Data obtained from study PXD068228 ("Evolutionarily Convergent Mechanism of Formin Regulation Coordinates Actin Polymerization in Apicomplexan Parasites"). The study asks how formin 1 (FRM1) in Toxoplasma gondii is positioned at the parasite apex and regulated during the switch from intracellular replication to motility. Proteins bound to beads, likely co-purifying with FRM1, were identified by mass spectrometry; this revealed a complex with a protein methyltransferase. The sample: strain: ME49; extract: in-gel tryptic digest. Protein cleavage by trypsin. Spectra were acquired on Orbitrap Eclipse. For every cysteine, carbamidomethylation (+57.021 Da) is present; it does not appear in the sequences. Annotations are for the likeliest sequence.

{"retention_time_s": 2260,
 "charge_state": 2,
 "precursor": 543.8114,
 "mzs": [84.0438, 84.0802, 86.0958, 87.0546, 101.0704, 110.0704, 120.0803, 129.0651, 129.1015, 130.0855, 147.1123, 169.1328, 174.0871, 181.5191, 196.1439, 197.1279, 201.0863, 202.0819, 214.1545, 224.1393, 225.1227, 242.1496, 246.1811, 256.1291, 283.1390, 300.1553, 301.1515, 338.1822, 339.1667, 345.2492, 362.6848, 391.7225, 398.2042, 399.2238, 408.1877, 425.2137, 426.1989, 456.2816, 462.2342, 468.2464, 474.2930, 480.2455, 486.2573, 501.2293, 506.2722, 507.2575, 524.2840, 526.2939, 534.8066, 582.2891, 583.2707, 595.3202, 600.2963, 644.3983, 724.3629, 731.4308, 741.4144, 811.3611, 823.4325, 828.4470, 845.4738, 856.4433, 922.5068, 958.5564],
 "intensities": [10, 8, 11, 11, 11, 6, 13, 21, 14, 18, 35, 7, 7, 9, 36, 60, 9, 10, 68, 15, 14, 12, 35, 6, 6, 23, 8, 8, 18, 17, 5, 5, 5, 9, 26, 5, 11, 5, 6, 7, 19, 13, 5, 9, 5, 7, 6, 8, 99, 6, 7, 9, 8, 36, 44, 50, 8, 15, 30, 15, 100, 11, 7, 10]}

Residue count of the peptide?
Peptide length = 10 residues.

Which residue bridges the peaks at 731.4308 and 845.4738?
It works out to 114.0430, which fits asparagine (N) (residue mass 114.0429).

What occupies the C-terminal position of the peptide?
Residue: lysine (K).

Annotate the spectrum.
147.1123,y1+ +K
246.1811,y2+ +V
345.2492,y3+ +V
474.2930,y4+ +E
644.3983,y6+ +VA
731.4308,y7+ +S
845.4738,y8+ +N
958.5564,y9+ +I
242.1496,b2+ +QI
129.1015,y1-H2O+
130.0855,y1-NH3+
456.2816,y4-H2O+
828.4470,y8-NH3+
224.1393,b2-H2O+
225.1227,b2-NH3+
338.1822,b3-H2O+
339.1667,b3-NH3+
425.2137,b4-H2O+
426.1989,b4-NH3+
524.2840,b5-H2O+
595.3202,b6-H2O+
724.3629,b7-H2O+
823.4325,b8-H2O+
922.5068,b9-H2O+
101.0704,a1+
214.1545,a2+
534.8066,precursor-H2O++
174.0871,int NS-CO
201.0863,int AE
202.0819,int NS
283.1390,int NSV-H2O
300.1553,int VAE
301.1515,int NSV
399.2238,int VAEV
84.0438,imm. E-H2O
84.0802,imm. K-NH3
86.0958,imm. L/I
87.0546,imm. N

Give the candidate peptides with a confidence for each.
1) QINSVAEVVK - 0.99